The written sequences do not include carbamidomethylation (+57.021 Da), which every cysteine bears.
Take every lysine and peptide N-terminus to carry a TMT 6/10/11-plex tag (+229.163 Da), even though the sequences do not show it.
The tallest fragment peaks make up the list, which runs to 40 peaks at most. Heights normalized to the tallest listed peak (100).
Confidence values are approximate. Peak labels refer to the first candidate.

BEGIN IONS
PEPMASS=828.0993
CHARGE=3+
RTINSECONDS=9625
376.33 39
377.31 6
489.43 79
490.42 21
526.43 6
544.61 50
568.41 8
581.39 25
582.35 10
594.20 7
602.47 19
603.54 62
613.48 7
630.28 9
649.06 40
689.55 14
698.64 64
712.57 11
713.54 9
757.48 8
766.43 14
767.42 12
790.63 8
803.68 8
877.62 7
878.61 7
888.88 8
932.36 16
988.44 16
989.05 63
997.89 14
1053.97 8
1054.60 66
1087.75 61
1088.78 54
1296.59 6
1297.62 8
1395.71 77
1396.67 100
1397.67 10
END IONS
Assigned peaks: 376.33 (y1); 489.43 (y2); 602.47 (y3); 689.55 (y4); 790.63 (y5); 877.62 (y6); 1087.75 (y8); 544.61 (y8²⁺); 594.20 (y9²⁺); 766.43 (b4); 613.48 (b8²⁺); 1296.59 (b9); 649.06 (b9²⁺); 1395.71 (b10); 698.64 (b10²⁺); 803.68 (b12²⁺); 988.44 (b16-H2O²⁺); 997.89 (b16²⁺ or y16²⁺); 377.31 (y1 iso1); 490.42 (y2 iso1)
Proposed sequence: EEYDPSDCAVPISTSLIK
Assignment confidence: 0.99
Elemental formula: C103[13C]8H178N22[15N]2O37S
Calculated monoisotopic mass: 2481.2715 Da
Precursor mass error: +1.9 ppm
Cleavages seen: 10 of 17
Source protein: Intermembrane lipid transfer protein VPS13B (VPS13B, Q7Z7G8)
Protein's organism: Homo sapiens
Measured neutral mass: 2481.276 Da

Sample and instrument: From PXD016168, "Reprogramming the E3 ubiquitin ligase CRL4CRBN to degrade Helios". Organism of origin: Homo sapiens. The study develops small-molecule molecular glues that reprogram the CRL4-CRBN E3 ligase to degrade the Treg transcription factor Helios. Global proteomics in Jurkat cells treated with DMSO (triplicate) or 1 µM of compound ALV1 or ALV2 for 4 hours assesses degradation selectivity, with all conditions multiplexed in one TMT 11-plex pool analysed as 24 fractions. Sample conditions: run type: fraction series; strain: Jurkat; material: cells; health: T-cell acute lymphoblastic leukemia cell line; time: 4 hours; tmt channels: vehicle (DMSO) x3, ALV1 1 µM, ALV2 1 µM; fraction: 21. Digestion enzyme: trypsin. Spectra were recorded on Orbitrap Fusion Lumos using CID fragmentation. Fragment tolerance: 0.5 m/z.